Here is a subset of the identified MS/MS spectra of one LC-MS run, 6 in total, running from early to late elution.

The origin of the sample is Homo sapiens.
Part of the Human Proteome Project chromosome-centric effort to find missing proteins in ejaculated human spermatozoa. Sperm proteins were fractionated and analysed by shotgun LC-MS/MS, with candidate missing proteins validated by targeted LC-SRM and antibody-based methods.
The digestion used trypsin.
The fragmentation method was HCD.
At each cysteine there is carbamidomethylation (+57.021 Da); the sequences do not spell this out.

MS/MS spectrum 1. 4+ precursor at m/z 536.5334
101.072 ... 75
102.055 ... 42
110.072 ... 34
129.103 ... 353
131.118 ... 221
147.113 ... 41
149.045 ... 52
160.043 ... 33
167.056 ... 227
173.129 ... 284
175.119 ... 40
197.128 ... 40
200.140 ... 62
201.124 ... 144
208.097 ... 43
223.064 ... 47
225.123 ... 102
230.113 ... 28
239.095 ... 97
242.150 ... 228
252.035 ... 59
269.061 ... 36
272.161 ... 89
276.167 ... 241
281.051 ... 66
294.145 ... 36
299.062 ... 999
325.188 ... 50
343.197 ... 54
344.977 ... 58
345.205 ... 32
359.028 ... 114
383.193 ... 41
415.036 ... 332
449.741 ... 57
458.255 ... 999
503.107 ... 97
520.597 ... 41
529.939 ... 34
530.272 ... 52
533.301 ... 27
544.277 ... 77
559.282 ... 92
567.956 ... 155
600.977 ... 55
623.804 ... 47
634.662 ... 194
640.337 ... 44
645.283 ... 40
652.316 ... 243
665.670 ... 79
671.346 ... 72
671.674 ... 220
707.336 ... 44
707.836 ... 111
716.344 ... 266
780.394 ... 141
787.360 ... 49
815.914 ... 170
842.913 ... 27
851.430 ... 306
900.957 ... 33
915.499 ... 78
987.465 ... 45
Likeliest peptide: IQTVAAKQGESDPERKETR
Probability: 99%
Also possible: nothing close
PTMs: none
Protein's organism: Homo sapiens
Annotated peaks:
* 175.119 = y1
* 276.167 = y2
* 533.301 = y4
* 345.205 = y5++
* 915.499 = y7
* 458.255 = y7++
* 559.282 = y9++
* 623.804 = y10++
* 652.316 = y11++
* 716.344 = y12++
* 780.394 = y13++
* 520.597 = y13+++
* 815.914 = y14++
* 544.277 = y14+++
* 851.430 = y15++
* 567.956 = y15+++
* 900.957 = y16++
* 600.977 = y16+++
* 634.662 = y17+++
* 242.150 = b2
* 343.197 = b3
* 449.741 = y7-NH3++
* 707.336 = y12-H2O++
* 707.836 = y12-NH3++
* 842.913 = y15-NH3++
* 225.123 = b2-NH3
* 325.188 = b3-H2O
* 173.129 = internal-TV-CO
* 200.140 = internal-AK
* 201.124 = internal-TV
* 230.113 = internal-QT
* 272.161 = internal-TVA
* 640.337 = internal-PERKE
* 101.072 = Q immonium
* 102.055 = E immonium

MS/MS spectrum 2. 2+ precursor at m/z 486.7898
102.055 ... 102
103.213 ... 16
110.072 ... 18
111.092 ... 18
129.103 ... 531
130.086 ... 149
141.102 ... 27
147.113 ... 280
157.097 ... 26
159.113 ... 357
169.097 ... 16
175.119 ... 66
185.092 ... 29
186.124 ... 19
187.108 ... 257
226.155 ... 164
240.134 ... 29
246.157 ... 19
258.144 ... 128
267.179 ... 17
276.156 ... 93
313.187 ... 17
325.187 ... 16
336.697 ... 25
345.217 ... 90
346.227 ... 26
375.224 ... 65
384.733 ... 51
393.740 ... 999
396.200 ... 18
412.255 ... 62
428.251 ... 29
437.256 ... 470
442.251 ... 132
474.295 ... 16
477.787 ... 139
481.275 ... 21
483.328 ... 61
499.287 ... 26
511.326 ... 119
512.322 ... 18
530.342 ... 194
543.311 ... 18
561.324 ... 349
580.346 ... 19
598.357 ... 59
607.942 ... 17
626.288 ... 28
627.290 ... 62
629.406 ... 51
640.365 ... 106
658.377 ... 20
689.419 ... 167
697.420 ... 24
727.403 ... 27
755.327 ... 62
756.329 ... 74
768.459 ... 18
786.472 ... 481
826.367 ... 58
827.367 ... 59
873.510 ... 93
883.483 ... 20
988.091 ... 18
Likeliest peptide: VSPKSVVEK
Probability: 99%
Also possible: nothing close
PTMs: none
Protein's organism: Homo sapiens
Annotated peaks:
* 147.113 = y1
* 276.156 = y2
* 375.224 = y3
* 474.295 = y4
* 561.324 = y5
* 689.419 = y6
* 345.217 = y6++
* 786.472 = y7
* 393.740 = y7++
* 873.510 = y8
* 437.256 = y8++
* 187.108 = b2
* 412.255 = b4
* 499.287 = b5
* 598.357 = b6
* 697.420 = b7
* 129.103 = y1-H2O
* 130.086 = y1-NH3
* 258.144 = y2-H2O
* 543.311 = y5-H2O
* 336.697 = y6-NH3++
* 768.459 = y7-H2O
* 384.733 = y7-H2O++
* 428.251 = y8-H2O++
* 169.097 = b2-H2O
* 481.275 = b5-H2O
* 580.346 = b6-H2O
* 159.113 = a2
* 477.787 = precursor-H2O++
* 157.097 = internal-SP-CO
* 185.092 = internal-SP
* 226.155 = internal-PK
* 313.187 = internal-SPK
* 511.326 = internal-PKSVV
* 640.365 = internal-PKSVVE
* 102.055 = E immonium

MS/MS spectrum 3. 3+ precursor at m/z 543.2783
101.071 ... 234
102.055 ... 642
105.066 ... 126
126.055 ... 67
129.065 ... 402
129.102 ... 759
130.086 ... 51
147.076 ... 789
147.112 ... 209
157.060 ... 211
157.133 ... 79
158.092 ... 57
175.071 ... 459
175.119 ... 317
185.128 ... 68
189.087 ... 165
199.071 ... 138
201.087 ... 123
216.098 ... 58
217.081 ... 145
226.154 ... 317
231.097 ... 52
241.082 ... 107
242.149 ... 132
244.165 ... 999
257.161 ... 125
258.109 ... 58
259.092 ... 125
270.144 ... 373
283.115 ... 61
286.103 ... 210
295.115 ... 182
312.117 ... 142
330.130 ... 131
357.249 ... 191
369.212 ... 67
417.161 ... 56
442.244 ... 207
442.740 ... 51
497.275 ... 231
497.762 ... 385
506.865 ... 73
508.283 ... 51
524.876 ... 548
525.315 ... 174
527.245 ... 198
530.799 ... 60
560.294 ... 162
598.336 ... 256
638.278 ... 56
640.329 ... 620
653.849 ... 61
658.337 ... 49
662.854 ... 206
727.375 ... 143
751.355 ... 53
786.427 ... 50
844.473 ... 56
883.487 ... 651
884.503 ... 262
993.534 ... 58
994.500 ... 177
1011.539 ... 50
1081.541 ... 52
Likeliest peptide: SSEEAIQPKEGDIPK
Probability: 99%
Also possible: nothing close
PTMs: none
Protein's organism: Homo sapiens
Annotated peaks:
* 147.112 = y1
* 244.165 = y2
* 357.249 = y3
* 658.337 = y6
* 786.427 = y7
* 883.487 = y8
* 442.244 = y8++
* 1011.539 = y9
* 598.336 = y11++
* 662.854 = y12++
* 727.375 = y13++
* 175.071 = b2
* 129.102 = y1-H2O
* 130.086 = y1-NH3
* 226.154 = y2-H2O
* 640.329 = y6-H2O
* 993.534 = y9-H2O
* 497.275 = y9-H2O++
* 497.762 = y9-NH3++
* 653.849 = y12-H2O++
* 157.060 = b2-H2O
* 286.103 = b3-H2O
* 147.076 = a2
* 157.133 = internal-AI-CO
* 185.128 = internal-AI
* 189.087 = internal-SE-CO
* 199.071 = internal-SE-H2O
* 201.087 = internal-EA
* 217.081 = internal-SE
* 231.097 = internal-EE-CO
* 241.082 = internal-EE-H2O
* 242.149 = internal-IQ
* 259.092 = internal-EE
* 312.117 = internal-EEA-H2O
* 330.130 = internal-EEA
* 417.161 = internal-SEEA
* 527.245 = internal-PKEGD
* 101.071 = Q immonium
* 102.055 = E immonium

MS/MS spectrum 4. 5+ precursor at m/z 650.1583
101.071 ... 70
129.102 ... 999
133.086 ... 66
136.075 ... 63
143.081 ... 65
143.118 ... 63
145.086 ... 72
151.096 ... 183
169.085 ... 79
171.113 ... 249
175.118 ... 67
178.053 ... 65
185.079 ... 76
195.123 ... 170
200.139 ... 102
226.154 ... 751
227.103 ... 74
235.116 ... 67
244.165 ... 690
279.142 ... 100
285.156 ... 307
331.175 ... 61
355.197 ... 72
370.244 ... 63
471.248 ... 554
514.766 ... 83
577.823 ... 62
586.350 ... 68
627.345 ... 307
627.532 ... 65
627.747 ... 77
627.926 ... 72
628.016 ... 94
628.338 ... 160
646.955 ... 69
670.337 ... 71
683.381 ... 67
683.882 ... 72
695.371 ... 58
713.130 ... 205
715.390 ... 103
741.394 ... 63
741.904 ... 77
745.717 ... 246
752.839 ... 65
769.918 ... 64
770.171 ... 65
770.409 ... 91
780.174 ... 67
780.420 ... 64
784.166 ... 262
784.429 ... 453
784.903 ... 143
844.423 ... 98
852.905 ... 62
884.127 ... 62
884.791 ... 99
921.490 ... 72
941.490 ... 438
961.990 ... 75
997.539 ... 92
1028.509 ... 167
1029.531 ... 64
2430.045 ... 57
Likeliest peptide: LGNIAKTSVKPSQPKESDIPKSPEETIQPK
Probability: 99%
Also possible: nothing close
PTMs: none
Protein's organism: Homo sapiens
Annotated peaks:
* 244.165 = y2
* 586.350 = y5
* 715.390 = y6
* 844.423 = y7
* 941.490 = y8
* 471.248 = y8++
* 1028.509 = y9
* 514.766 = y9++
* 627.345 = y11++
* 683.882 = y12++
* 741.394 = y13++
* 784.903 = y14++
* 961.990 = y17++
* 745.717 = y20+++
* 884.127 = y24+++
* 171.113 = b2
* 285.156 = b3
* 997.539 = b19++
* 921.490 = b26+++
* 129.102 = y1-H2O
* 226.154 = y2-H2O
* 355.197 = y3-NH3
* 143.118 = a2
* 200.139 = internal-AK
* 227.103 = internal-PE
* 670.337 = internal-PKESDI
* 101.071 = Q immonium

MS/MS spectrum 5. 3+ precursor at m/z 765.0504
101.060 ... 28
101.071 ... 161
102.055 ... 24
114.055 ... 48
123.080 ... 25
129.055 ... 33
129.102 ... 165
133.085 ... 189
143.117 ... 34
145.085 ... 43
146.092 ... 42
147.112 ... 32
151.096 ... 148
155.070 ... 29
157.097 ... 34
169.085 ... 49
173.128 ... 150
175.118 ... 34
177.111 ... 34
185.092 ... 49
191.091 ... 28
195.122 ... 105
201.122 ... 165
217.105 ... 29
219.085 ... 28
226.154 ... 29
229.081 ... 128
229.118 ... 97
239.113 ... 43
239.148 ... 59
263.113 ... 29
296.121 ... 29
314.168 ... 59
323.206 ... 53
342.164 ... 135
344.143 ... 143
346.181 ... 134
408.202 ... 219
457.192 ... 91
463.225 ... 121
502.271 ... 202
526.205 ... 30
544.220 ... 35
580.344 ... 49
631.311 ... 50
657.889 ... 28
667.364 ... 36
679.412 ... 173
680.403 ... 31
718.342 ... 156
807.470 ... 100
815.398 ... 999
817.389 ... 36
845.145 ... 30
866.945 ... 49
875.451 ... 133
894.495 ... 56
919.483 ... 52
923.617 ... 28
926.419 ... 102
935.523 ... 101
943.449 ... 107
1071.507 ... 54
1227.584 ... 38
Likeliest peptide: [Acetyl]-ADLDSPPKLSGVQQPSEGVGGGR
Probability: 99%
Also possible: nothing close
PTMs: acetylation on the N-terminus
Protein's organism: Homo sapiens
Annotated peaks:
* 175.118 = y1
* 145.085 = y3++
* 346.181 = y4
* 502.271 = y6
* 631.311 = y7
* 718.342 = y8
* 815.398 = y9
* 408.202 = y9++
* 943.449 = y10
* 1071.507 = y11
* 1227.584 = y13
* 875.451 = y18++
* 114.055 = b1
* 229.081 = b2
* 342.164 = b3
* 457.192 = b4
* 544.220 = b5
* 926.419 = y10-NH3
* 463.225 = y10-H2O++
* 866.945 = y18-NH3++
* 526.205 = b5-H2O
* 314.168 = a3
* 129.102 = internal-GV-CO
* 157.097 = internal-GV
* 173.128 = internal-LS-CO
* 185.092 = internal-SP
* 201.122 = internal-LS
* 226.154 = internal-PK
* 229.118 = internal-DL
* 323.206 = internal-PPK
* 344.143 = internal-DLD
* 580.344 = internal-PPKLSG
* 101.071 = Q immonium
* 102.055 = E immonium

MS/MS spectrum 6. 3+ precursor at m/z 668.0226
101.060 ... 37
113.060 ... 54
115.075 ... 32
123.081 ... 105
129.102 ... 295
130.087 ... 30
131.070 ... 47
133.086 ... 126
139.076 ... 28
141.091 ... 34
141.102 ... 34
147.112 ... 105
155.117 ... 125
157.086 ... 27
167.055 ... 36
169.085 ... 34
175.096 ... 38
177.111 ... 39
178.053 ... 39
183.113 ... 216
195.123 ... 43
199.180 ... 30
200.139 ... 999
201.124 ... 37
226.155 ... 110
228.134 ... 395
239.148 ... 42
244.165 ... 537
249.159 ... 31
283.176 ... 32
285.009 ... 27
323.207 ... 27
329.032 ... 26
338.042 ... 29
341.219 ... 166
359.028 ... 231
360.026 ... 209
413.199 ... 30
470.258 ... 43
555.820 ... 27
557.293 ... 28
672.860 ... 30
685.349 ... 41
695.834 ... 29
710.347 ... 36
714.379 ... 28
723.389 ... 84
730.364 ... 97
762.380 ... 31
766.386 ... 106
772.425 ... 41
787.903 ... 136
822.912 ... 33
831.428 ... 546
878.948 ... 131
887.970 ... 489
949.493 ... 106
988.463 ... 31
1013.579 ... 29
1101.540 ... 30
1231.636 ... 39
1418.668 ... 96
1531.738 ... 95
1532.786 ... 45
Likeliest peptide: NLLSETIFKRDQSPEPK
Probability: 99%
Also possible: nothing close
PTMs: none
Protein's organism: Homo sapiens
Annotated peaks:
* 147.112 = y1
* 244.165 = y2
* 470.258 = y4
* 685.349 = y6
* 1231.636 = y10
* 672.860 = y11++
* 787.903 = y13++
* 831.428 = y14++
* 887.970 = y15++
* 228.134 = b2
* 341.219 = b3
* 557.293 = b5
* 723.389 = b12++
* 1532.786 = b13
* 129.102 = y1-H2O
* 130.087 = y1-NH3
* 226.155 = y2-H2O
* 822.912 = y14-NH3++
* 323.207 = b3-H2O
* 714.379 = b12-H2O++
* 200.139 = a2
* 183.113 = internal-LS-H2O
* 201.124 = internal-LS